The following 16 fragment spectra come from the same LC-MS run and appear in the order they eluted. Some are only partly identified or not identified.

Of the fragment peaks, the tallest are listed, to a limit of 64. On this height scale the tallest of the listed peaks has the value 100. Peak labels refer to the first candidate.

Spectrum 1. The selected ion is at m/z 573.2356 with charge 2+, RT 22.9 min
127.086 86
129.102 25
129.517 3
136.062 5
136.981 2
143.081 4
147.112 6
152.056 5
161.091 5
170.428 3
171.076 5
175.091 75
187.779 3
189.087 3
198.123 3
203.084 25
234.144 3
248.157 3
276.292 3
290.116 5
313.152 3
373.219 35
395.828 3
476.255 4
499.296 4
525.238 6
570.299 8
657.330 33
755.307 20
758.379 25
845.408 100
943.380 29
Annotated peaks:
| m/z | ion |
|---|---|
| 373.219 | y(3) |
| 755.307 | y(6) |
| 943.380 | y(8) |
| 203.084 | b(2) |
| 290.116 | b(3) |
| 570.299 | y(5)-98 |
| 657.330 | y(6)-98 |
| 758.379 | y(7)-98 |
| 845.408 | y(8)-98 |
| 175.091 | a(2) |
| 161.091 | internal ST-28 |
| 171.076 | internal ST-18 |
| 189.087 | internal ST |
Sequence: AMSTSQS(+79.97)PTR (95%)
Precursor mass error: -1.5 ppm
Intensity explained: 68%
Backbone bonds with an ion: 4 of 9
From protein: Zinc finger protein with KRAB and SCAN domains 8 (ZKSCAN8, Q15776)
Order taken from the database: A1-M2, S5-S7, P8-R10

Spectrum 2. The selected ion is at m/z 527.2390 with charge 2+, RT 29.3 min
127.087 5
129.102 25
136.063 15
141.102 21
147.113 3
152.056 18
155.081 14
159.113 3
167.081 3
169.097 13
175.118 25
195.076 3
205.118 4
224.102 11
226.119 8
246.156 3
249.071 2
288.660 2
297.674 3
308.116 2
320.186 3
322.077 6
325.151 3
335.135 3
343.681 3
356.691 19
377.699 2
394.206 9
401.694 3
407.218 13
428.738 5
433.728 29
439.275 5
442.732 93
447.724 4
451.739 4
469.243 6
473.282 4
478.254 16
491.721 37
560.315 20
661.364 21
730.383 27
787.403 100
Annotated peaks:
| m/z | ion |
|---|---|
| 175.118 | y(1) |
| 246.156 | y(2) |
| 473.282 | y(4) |
| 560.315 | y(5) |
| 661.364 | y(6) |
| 491.721 | y(9)^2 |
| 169.097 | b(2) |
| 226.119 | b(3) |
| 730.383 | y(7)-98 |
| 787.403 | y(8)-98 |
| 394.206 | y(8)-98^2 |
| 442.732 | y(9)-98^2 |
| 141.102 | a(2) |
| 478.254 | precursor-98^2 |
| 127.087 | internal PG-28 |
| 155.081 | internal PG |
| 322.077 | internal PGS(+79.97) |
Sequence: APGS(+79.97)TSNLAR (99%)
Precursor mass error: -1.7 ppm
Intensity explained: 68%
Backbone bonds with an ion: 8 of 9
From protein: G2 and S phase-expressed protein 1 (GTSE1, Q9NYZ3)
Order taken from the database: N7-L8

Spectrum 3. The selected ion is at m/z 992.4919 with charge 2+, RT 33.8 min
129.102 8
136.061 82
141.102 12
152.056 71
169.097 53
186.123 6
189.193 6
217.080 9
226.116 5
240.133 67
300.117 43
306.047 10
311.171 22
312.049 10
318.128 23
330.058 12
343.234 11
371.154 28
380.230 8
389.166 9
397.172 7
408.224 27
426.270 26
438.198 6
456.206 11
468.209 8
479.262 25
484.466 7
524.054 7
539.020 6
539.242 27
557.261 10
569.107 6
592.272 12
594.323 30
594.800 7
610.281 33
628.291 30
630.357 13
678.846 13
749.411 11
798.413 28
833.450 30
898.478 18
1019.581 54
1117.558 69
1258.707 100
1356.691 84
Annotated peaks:
| m/z | ion |
|---|---|
| 343.234 | y(3) |
| 1117.558 | y(10) |
| 594.800 | y(11)^2 |
| 1356.691 | y(13) |
| 678.846 | y(13)^2 |
| 798.413 | y(16)^2 |
| 217.080 | b(2) |
| 318.128 | b(3) |
| 389.166 | b(4) |
| 557.261 | b(6) |
| 628.291 | b(7) |
| 129.102 | y(1)-18 |
| 426.270 | y(4)-98 |
| 1019.581 | y(10)-98 |
| 1258.707 | y(13)-98 |
| 749.411 | y(16)-98^2 |
| 300.117 | b(3)-18 |
| 371.154 | b(4)-18 |
| 468.209 | b(5)-18 |
| 539.242 | b(6)-18 |
| 610.281 | b(7)-18 |
| 141.102 | internal AP-28 |
| 169.097 | internal AP |
| 240.133 | internal APA |
| 311.171 | internal APAA |
| 408.224 | internal PAAPA |
| 479.262 | internal PAAPAA |
| 594.323 | internal PAPAEK |
Sequence: SETAPAAPAAPAPAEKT(+79.97)PVK (90%)
Precursor mass error: -1.1 ppm
Intensity explained: 72%
Backbone bonds with an ion: 8 of 19
From protein: Histone H1.4 (H1-4, P10412)
Order taken from the database: S1-E2, P5-A6, P8-A9, P11-T17, P18-K20

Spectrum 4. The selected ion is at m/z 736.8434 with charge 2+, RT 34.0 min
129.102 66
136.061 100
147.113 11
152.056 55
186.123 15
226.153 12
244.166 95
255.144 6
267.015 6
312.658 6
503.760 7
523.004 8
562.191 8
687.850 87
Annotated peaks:
| m/z | ion |
|---|---|
| 147.113 | y(1) |
| 244.166 | y(2) |
| 186.123 | b(2) |
| 129.102 | y(1)-18 |
| 226.153 | y(2)-18 |
| 255.144 | b(3)-98 |
| 687.850 | precursor-98^2 |
Sequence: KGS(+79.97)FEGTSQNLPK (35%) / KGSFEGTS(+79.97)QNLPK (35%) / KGSFEGT(+79.97)SQNLPK (15%)
Localization is not certain.
From protein: Zinc finger CCHC domain-containing protein 9 (ZCCHC9, Q8N567)

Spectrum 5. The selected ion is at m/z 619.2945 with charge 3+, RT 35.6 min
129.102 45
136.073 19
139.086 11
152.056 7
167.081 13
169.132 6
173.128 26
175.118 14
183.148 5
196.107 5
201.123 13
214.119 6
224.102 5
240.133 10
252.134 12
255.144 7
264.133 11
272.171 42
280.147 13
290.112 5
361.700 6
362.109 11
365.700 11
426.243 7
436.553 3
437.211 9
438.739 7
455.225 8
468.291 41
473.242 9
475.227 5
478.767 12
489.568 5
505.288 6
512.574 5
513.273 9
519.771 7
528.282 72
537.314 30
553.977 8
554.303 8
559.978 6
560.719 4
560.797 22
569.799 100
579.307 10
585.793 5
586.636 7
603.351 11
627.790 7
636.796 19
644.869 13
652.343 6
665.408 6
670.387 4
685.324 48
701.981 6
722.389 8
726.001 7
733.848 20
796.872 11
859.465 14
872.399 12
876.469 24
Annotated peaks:
| m/z | ion |
|---|---|
| 175.118 | y(1) |
| 272.171 | y(2) |
| 468.291 | y(4) |
| 876.469 | y(7) |
| 438.739 | y(7)^2 |
| 652.343 | y(12)^2 |
| 255.144 | y(2)-17 |
| 537.314 | y(5)-98 |
| 665.408 | y(6)-98 |
| 505.288 | y(10)-98^2 |
| 603.351 | y(12)-98^2 |
| 733.848 | y(13)-18^2 |
| 455.225 | b(5)-98 |
| 586.636 | precursor-98^3 |
Sequence: GGEKT(+79.97)PVSGSLKS(+79.97)PVPR (98%)
Precursor mass error: -1.4 ppm
Intensity explained: 25%
Backbone bonds with an ion: 5 of 16
From protein: THO complex subunit 2 (THOC2, Q8NI27)
Order taken from the database: G1-T5, P6-S10, L11-S13, P14-V15

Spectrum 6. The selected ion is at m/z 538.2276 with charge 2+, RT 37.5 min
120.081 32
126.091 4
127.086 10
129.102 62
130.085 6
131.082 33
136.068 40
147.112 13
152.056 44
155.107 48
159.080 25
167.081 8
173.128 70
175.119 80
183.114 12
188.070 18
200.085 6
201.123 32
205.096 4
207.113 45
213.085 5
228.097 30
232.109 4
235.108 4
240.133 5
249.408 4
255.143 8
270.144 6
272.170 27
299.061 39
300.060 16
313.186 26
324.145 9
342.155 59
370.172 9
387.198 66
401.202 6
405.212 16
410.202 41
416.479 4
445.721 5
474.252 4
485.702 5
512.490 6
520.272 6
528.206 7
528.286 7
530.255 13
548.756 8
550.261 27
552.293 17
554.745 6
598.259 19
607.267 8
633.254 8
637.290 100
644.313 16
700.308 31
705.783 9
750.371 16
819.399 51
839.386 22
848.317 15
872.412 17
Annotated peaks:
| m/z | ion |
|---|---|
| 175.119 | y(1) |
| 387.198 | y(3) |
| 550.261 | y(4) |
| 637.290 | y(5) |
| 750.371 | y(6) |
| 370.172 | y(3)-17 |
| 819.399 | y(7)-98 |
| 410.202 | y(7)-98^2 |
| 445.721 | y(8)-98^2 |
| 485.702 | y(8)-18^2 |
| 228.097 | b(3)-98 |
| 131.082 | a(2) |
Sequence: SAS(+79.97)LSYPDR (98%)
Precursor mass error: +2.2 ppm
Intensity explained: 33%
Backbone bonds with an ion: 5 of 8
From protein: Metal transporter CNNM4 (CNNM4, Q6P4Q7)
Order taken from the database: S1-S3, P7-D8

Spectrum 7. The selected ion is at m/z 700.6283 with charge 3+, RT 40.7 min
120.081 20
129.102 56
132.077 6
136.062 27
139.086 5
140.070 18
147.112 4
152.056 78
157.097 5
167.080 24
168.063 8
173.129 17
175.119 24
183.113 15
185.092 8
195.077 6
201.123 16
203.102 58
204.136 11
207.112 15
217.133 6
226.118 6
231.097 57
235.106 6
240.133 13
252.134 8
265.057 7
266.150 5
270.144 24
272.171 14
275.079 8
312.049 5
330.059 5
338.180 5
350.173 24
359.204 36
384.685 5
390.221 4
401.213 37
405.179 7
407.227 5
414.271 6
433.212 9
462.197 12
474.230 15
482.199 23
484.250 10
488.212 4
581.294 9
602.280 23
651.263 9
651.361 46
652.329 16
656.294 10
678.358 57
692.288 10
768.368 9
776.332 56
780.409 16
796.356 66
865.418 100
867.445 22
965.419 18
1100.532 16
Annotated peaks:
| m/z | ion |
|---|---|
| 175.119 | y(1) |
| 272.171 | y(2) |
| 359.204 | y(3) |
| 474.230 | y(4) |
| 350.173 | y(6)^2 |
| 482.199 | y(8)^2 |
| 231.097 | b(2) |
| 692.288 | b(6) |
| 768.368 | y(7)-98 |
| 384.685 | y(7)-98^2 |
| 865.418 | y(8)-98 |
| 433.212 | y(8)-98^2 |
| 203.102 | a(2) |
| 462.197 | internal MDKS |
| 120.081 | immonium F |
Sequence: TEMDKSPFNSPS(+79.97)PQDSPR (99%)
Precursor mass error: -1.7 ppm
Intensity explained: 33%
Backbone bonds with an ion: 8 of 17
From protein: Nuclear factor 1 C-type (NFIC, P08651)
Order taken from the database: T1-E2, M3-S6, P7-S10, P11-S12, P13-Q14

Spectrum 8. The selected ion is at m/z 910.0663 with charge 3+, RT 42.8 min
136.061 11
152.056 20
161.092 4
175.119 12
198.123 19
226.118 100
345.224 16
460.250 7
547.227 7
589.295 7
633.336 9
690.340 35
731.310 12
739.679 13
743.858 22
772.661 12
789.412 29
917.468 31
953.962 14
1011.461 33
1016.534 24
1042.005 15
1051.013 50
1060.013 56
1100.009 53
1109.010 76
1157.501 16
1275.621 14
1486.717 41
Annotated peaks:
| m/z | ion |
|---|---|
| 175.119 | y(1) |
| 345.224 | y(3) |
| 460.250 | y(4) |
| 589.295 | y(5) |
| 690.340 | y(6) |
| 789.412 | y(7) |
| 917.468 | y(8) |
| 1016.534 | y(9) |
| 1275.621 | y(12) |
| 1486.717 | y(14) |
| 743.858 | y(14)^2 |
| 1109.010 | y(21)-98^2 |
| 161.092 | a(2) |
| 198.123 | internal PQ-28 |
| 226.118 | internal PQ |
| 547.227 | internal PPS(+79.97)GK |
Sequence: STPQPPS(+79.97)GKTT(+79.97)PNSGDVQVTEDAVR (50%) / STPQPPS(+79.97)GKT(+79.97)TPNSGDVQVTEDAVR (10%) / STPQPPSGKT(+79.97)T(+79.97)PNSGDVQVTEDAVR (5%) / ST(+79.97)PQPPS(+79.97)GKTTPNSGDVQVTEDAVR (5%)
Localization is not certain.

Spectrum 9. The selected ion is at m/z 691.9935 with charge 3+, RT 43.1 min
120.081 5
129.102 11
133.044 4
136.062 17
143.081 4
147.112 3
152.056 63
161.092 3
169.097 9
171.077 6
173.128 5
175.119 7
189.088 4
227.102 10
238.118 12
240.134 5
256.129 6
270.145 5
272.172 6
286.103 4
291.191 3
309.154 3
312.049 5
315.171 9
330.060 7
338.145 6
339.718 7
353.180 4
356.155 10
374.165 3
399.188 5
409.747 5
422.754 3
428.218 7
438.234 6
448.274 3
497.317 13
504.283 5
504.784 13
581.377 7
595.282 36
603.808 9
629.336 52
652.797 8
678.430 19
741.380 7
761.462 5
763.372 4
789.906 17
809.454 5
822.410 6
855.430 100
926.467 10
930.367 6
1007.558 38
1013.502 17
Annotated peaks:
| m/z | ion |
|---|---|
| 175.119 | y(1) |
| 629.336 | y(6) |
| 315.171 | y(6)^2 |
| 855.430 | y(8) |
| 428.218 | y(8)^2 |
| 926.467 | y(9) |
| 1013.502 | y(10) |
| 356.155 | b(4)-98 |
| 595.282 | b(7)-98 |
| 763.372 | b(9)-98 |
| 930.367 | b(10)-18 |
| 238.118 | internal PAS-18 |
| 240.134 | internal PAA |
| 256.129 | internal PAS |
Sequence: AQSS(+79.97)PAAPASLSAPEPASQAR (70%) / AQS(+79.97)SPAAPASLSAPEPASQAR (15%)
Localization is not certain.
From protein: Histone deacetylase 7 (HDAC7, Q8WUI4)

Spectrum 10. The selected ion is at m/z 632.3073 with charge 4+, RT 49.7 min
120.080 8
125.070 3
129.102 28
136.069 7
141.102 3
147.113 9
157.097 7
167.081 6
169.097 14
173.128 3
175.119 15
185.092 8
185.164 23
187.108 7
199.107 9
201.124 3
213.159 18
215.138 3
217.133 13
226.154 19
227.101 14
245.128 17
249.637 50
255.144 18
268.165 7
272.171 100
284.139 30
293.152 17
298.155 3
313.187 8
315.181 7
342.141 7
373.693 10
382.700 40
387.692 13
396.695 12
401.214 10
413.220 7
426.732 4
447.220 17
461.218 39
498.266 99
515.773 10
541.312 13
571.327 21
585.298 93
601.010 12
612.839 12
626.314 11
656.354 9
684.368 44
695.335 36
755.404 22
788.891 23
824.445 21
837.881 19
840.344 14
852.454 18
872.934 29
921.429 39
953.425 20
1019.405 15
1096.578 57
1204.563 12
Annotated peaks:
| m/z | ion |
|---|---|
| 175.119 | y(1) |
| 272.171 | y(2) |
| 401.214 | y(3) |
| 498.266 | y(4) |
| 249.637 | y(4)^2 |
| 585.298 | y(5) |
| 293.152 | y(5)^2 |
| 684.368 | y(6) |
| 755.404 | y(7) |
| 852.454 | y(8) |
| 426.732 | y(8)^2 |
| 1096.578 | y(10) |
| 612.839 | y(11)^2 |
| 226.154 | b(2) |
| 313.187 | b(3) |
| 157.097 | b(3)^2 |
| 626.314 | b(6) |
| 1019.405 | b(9) |
| 837.881 | b(14)^2 |
| 255.144 | y(2)-17 |
| 695.335 | b(7)-98 |
| 396.695 | b(8)-98^2 |
| 921.429 | b(9)-98 |
| 461.218 | b(9)-98^2 |
| 1204.563 | b(11)-98 |
| 788.891 | b(14)-98^2 |
| 872.934 | b(16)-98^2 |
| 141.102 | internal PA-28 |
| 167.081 | internal PS-18 |
| 169.097 | internal PA |
| 185.092 | internal PS |
| 187.108 | internal VS |
| 199.107 | internal PE-28 |
| 217.133 | internal PF-28 |
| 227.101 | internal PE |
| 245.128 | internal PF |
| 268.165 | internal PAV |
| 284.139 | internal PW |
| 315.181 | internal WK |
| 413.220 | internal PFPA |
| 656.354 | internal PWKPF |
| 120.080 | immonium F |
Sequence: KPSPSES(+79.97)PEPWKPFPAVSPEPR (98%)
Precursor mass error: +0.4 ppm
Intensity explained: 77%
Backbone bonds with an ion: 14 of 21
From protein: Chromosome alignment-maintaining phosphoprotein 1 (CHAMP1, Q96JM3)
Order taken from the database: K1-P2, P4-E6, S7-E9, P10-W11, P13-F14

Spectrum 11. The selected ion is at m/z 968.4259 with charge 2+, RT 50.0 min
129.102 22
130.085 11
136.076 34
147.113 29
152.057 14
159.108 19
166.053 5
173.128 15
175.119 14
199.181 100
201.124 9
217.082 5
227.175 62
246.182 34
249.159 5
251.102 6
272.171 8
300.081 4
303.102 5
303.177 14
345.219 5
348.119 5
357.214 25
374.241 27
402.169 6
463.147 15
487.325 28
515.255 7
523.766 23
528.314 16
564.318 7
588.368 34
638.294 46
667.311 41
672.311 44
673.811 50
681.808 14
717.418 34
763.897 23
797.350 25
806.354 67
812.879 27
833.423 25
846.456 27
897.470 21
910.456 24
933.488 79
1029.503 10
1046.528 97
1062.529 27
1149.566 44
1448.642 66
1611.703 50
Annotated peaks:
| m/z | ion |
|---|---|
| 147.113 | y(1) |
| 246.182 | y(2) |
| 374.241 | y(3) |
| 487.325 | y(4) |
| 588.368 | y(5) |
| 717.418 | y(6) |
| 846.456 | y(7) |
| 933.488 | y(8) |
| 1062.529 | y(9) |
| 1149.566 | y(10) |
| 227.175 | b(2) |
| 129.102 | y(1)-18 |
| 130.085 | y(1)-17 |
| 357.214 | y(3)-17 |
| 667.311 | y(12)-98^2 |
| 1448.642 | y(13)-98 |
| 1611.703 | y(14)-98 |
| 806.354 | y(14)-98^2 |
| 199.181 | a(2) |
| 217.082 | internal SE |
| 136.076 | immonium Y |
Sequence: IIYDS(+79.97)DSESEETLQVK (98%)
Precursor mass error: -1.3 ppm
Intensity explained: 58%
Backbone bonds with an ion: 11 of 15
From protein: Replication factor C subunit 1 (RFC1, P35251)
Order taken from the database: Y3-D6

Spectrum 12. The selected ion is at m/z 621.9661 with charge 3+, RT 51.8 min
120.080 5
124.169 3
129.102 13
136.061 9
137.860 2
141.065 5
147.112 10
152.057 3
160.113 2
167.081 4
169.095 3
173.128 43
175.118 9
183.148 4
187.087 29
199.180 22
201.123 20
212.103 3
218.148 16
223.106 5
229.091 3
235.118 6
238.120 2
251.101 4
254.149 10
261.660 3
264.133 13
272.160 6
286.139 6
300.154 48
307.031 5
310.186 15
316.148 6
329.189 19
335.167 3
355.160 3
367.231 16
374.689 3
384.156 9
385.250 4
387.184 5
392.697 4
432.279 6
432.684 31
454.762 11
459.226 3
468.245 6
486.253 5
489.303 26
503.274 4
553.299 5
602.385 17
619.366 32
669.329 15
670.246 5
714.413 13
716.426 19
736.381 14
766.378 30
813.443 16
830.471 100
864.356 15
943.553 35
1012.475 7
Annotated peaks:
| m/z | ion |
|---|---|
| 175.118 | y(1) |
| 329.189 | y(3) |
| 670.246 | y(6) |
| 384.156 | y(7)^2 |
| 864.356 | y(8) |
| 432.684 | y(8)^2 |
| 201.123 | b(2) |
| 316.148 | b(3) |
| 387.184 | b(4) |
| 486.253 | b(5) |
| 669.329 | y(7)-98 |
| 335.167 | y(7)-98^2 |
| 766.378 | y(8)-98 |
| 468.245 | b(5)-18 |
| 173.128 | a(2) |
| 286.139 | internal DAV |
| 300.154 | internal IDA |
Sequence: SIDAVIATASAPPSSS(+79.97)PGR (75%) / SIDAVIATASAPPS(+79.97)SSPGR (15%) / SIDAVIATASAPPSS(+79.97)SPGR (10%)
Localization is not certain.
From protein: Histone-lysine N-methyltransferase ASH1L (ASH1L, Q9NR48)

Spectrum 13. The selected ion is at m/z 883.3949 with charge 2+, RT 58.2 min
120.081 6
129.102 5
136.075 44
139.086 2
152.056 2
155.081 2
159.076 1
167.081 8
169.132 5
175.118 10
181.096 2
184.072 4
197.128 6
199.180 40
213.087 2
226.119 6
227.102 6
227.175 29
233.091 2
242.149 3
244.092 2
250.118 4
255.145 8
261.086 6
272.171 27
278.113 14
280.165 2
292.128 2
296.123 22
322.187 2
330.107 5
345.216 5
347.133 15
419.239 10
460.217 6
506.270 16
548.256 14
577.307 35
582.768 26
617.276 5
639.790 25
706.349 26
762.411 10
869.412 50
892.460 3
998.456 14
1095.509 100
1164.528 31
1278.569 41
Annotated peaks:
| m/z | ion |
|---|---|
| 175.118 | y(1) |
| 272.171 | y(2) |
| 419.239 | y(3) |
| 506.270 | y(4) |
| 577.307 | y(5) |
| 706.349 | y(6) |
| 869.412 | y(7) |
| 998.456 | y(8) |
| 1095.509 | y(9) |
| 548.256 | y(9)^2 |
| 227.175 | b(2) |
| 255.145 | y(2)-17 |
| 1164.528 | y(10)-98 |
| 582.768 | y(10)-98^2 |
| 1278.569 | y(11)-98 |
| 639.790 | y(11)-98^2 |
| 199.180 | a(2) |
| 159.076 | internal AS |
| 227.102 | internal PE |
| 250.118 | internal YN-28 |
| 278.113 | internal YN |
| 120.081 | immonium F |
| 136.075 | immonium Y |
Sequence: LLYNS(+79.97)PEYEASFPR (99%)
Precursor mass error: -0.4 ppm
Intensity explained: 81%
Backbone bonds with an ion: 10 of 13
From protein: Treslin (TICRR, Q7Z2Z1)
Order taken from the database: Y3-S5

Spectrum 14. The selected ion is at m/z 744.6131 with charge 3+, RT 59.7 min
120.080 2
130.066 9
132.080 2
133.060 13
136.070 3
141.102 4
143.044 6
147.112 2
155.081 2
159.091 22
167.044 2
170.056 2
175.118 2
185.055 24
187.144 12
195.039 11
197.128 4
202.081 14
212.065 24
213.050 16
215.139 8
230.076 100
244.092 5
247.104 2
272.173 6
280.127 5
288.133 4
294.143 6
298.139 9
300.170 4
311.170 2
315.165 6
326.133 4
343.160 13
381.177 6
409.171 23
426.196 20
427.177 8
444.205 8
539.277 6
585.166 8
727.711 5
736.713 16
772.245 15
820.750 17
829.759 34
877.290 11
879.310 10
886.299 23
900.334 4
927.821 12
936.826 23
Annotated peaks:
| m/z | ion |
|---|---|
| 147.112 | y(1) |
Sequence: YLSADSGDADDS(+79.97)DADLGS(+79.97)AVK (20%) / YLS(+79.97)ADSGDADDSDADLGS(+79.97)AVK (15%) / YLSADS(+79.97)GDADDSDADLGS(+79.97)AVK (10%)
Localization is not certain.

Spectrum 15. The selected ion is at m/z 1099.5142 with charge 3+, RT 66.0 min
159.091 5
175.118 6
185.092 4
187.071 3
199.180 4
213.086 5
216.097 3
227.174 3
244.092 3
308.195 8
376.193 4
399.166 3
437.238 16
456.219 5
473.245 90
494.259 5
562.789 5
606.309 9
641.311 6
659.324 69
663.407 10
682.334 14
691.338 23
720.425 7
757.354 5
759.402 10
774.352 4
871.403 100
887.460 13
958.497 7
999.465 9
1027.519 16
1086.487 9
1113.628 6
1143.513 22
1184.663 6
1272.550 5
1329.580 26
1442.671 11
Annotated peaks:
| m/z | ion |
|---|---|
| 175.118 | y(1) |
| 376.193 | y(4) |
| 473.245 | y(5) |
| 659.324 | y(6) |
| 774.352 | y(7) |
| 871.403 | y(8) |
| 999.465 | y(9) |
| 1086.487 | y(10) |
| 1143.513 | y(11) |
| 1272.550 | y(12) |
| 1329.580 | y(13) |
| 1442.671 | y(14) |
| 227.174 | b(2) |
| 663.407 | b(6) |
| 720.425 | b(7) |
| 1113.628 | b(11) |
| 1184.663 | b(12) |
| 456.219 | y(5)-17 |
| 641.311 | y(6)-18 |
| 199.180 | a(2) |
| 185.092 | internal PS |
| 187.071 | internal EG |
| 213.086 | internal PD |
| 216.097 | internal SQ |
| 244.092 | internal GEG |
| 308.195 | internal LPP |
| 399.166 | internal PDW |
| 437.238 | internal PPLE |
| 494.259 | internal PPLEG |
| 159.091 | immonium W |
Sequence: ILPPLEGPPAQAS(+79.97)PSSTMLGEGSQPDWPGGSR (60%) / ILPPLEGPPAQASPS(+79.97)STMLGEGSQPDWPGGSR (15%) / ILPPLEGPPAQASPSS(+79.97)TMLGEGSQPDWPGGSR (15%) / ILPPLEGPPAQASPSST(+79.97)MLGEGSQPDWPGGSR (10%)
Localization is not certain.
From protein: E3 ubiquitin-protein ligase Jade-2 (JADE2, Q9NQC1)

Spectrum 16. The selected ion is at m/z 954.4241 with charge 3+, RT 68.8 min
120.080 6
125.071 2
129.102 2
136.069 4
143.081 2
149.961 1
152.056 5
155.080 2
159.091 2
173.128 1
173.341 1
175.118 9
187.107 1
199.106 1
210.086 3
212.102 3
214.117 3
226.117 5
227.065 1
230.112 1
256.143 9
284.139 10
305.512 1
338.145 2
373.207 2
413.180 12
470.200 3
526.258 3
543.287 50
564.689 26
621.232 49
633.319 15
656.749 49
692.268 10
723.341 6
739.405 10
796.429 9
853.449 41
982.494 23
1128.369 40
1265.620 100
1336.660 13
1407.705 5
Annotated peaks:
| m/z | ion |
|---|---|
| 175.118 | y(1) |
| 543.287 | y(5) |
| 739.405 | y(7) |
| 796.429 | y(8) |
| 853.449 | y(9) |
| 982.494 | y(10) |
| 1265.620 | y(12) |
| 633.319 | y(12)^2 |
| 1336.660 | y(13) |
| 1407.705 | y(14) |
| 143.081 | b(2) |
| 230.112 | b(3) |
| 1128.369 | b(11) |
| 526.258 | y(5)-17 |
| 125.071 | b(2)-18 |
| 212.102 | b(3)-18 |
| 155.080 | internal GP |
| 214.117 | internal AAA |
| 256.143 | internal PW-28 |
| 284.139 | internal PW |
| 413.180 | internal PWE |
| 470.200 | internal PWEG |
| 159.091 | immonium W |
Sequence: AASGEDS(+79.97)TEEALAAAAAPWEGGPVPGVDR (50%) / AASGEDST(+79.97)EEALAAAAAPWEGGPVPGVDR (25%) / AAS(+79.97)GEDSTEEALAAAAAPWEGGPVPGVDR (15%)
Localization is not certain.
From protein: WASH complex subunit 2A (WASHC2A, Q641Q2)

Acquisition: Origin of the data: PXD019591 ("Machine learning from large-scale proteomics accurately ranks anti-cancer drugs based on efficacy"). In terms of species, the sample is from Homo sapiens. Sample conditions: material: cancer cell line. Enzymatic digestion was performed using trypsin. Measured on Q Exactive Plus.